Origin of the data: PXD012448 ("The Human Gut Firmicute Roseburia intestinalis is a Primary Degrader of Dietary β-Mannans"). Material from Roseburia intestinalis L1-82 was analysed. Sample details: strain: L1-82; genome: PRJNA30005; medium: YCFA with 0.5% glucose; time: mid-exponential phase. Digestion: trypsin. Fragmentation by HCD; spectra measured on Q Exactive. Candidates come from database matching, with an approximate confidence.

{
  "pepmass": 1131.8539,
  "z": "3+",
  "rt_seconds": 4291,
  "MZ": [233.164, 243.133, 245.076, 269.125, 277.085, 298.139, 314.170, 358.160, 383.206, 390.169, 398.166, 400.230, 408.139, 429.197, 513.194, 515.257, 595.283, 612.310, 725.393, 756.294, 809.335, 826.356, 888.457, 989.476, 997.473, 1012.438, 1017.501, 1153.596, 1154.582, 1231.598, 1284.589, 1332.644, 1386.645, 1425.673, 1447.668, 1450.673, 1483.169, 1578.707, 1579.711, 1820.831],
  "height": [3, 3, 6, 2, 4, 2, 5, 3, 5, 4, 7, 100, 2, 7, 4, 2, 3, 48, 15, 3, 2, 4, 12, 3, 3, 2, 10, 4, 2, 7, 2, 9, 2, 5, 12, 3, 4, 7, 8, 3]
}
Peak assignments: 243.133 is internal LE | 245.076 is internal ED | 269.125 is internal PNG | 277.085 is internal M[Oxidation]E | 314.170 is b3 | 358.160 is internal LED | 383.206 is y3-NH3 | 390.169 is internal IM[Oxidation]E | 398.166 is internal PNGE | 400.230 is y3 | 408.139 is internal DEY | 429.197 is b4 | 515.257 is y4 | 595.283 is y5-NH3 | 612.310 is y5 | 725.393 is y6 | 809.335 is b8-NH3 | 826.356 is b8 | 888.457 is y7 | 1012.438 is b9 | 1017.501 is y8 | 1231.598 is y10 | 1332.644 is y11 | 1425.673 is b13 | 1447.668 is y12 | 1578.707 is y13 | 1579.711 is y13 13C | 1820.831 is y15
Proposed peptide: ALEDPNGEWGDKIM[Oxidation]ELMDTVDEYIPDPQR selected as M+1 (prob. 0.98)
PTMs: oxidation on M14 | Formula: C146H222N36O53S2 | Calculated mass: 3391.5224 Da | Share of listed intensity explained: 90% | Bonds covered: 16 of 28 | Organism: Roseburia intestinalis | Neutral mass: 3392.540 Da (M+1 peak)